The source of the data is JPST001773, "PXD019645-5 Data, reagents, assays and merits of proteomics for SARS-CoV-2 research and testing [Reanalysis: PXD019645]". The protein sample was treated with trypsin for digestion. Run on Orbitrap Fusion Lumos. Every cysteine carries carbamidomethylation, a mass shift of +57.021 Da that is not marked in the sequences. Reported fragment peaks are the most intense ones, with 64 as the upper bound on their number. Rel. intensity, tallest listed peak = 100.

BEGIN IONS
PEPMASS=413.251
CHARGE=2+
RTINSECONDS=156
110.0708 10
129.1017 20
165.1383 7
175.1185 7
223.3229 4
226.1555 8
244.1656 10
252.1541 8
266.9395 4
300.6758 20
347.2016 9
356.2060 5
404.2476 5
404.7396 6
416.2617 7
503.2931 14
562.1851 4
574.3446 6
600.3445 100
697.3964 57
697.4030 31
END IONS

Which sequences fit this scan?
KPPSGIAR
Assignment confidence: probable

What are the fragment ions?
y1 at 175.12; b2 at 226.16; y5²⁺ at 252.15; y6²⁺ at 300.68; precursor-H2O²⁺ at 404.25; precursor-NH3²⁺ at 404.74; y4 at 416.26; y5 at 503.29; y6 at 600.34; y7 at 697.40

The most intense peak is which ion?
Identity of m/z 600.3445: y6 - the last 6 residues (PSGIAR), charge 1+.

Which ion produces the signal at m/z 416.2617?
Peak m/z 416.2617 -> y4: the last 4 residues (GIAR), charge 1+.

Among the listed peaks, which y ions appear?
y1, y4, y5, y6 and y7.